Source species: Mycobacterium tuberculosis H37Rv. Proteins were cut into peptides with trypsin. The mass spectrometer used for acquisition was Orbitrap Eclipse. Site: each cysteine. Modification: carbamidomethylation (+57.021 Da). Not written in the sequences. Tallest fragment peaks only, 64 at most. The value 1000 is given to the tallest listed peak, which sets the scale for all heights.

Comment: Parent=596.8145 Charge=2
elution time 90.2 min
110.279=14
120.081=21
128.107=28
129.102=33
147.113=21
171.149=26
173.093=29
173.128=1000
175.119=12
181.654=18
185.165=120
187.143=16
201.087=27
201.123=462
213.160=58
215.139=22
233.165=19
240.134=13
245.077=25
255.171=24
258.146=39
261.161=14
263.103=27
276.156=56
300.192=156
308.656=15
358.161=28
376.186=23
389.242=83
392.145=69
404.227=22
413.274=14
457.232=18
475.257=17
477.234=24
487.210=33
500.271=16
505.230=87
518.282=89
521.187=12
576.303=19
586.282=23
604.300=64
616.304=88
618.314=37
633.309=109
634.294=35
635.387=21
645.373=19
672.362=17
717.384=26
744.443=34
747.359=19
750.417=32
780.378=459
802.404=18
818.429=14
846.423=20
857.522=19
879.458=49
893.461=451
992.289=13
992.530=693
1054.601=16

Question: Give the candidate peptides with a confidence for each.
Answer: {"AEIEDFVTLR": "very high, 98%"}

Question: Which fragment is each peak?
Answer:
ion	m/z
imm. F	120.081
a2	173.093
y1	175.119
b2	201.087
y5	635.387
y6	750.417
y7	879.458
Apparently also in the isolation window: FRDLIVLQSVPDAASR, 3+, precursor 596.33. Ions: y4 404.227, y6 616.304, b5 645.373, b6 744.443, y8 802.404, b7 857.522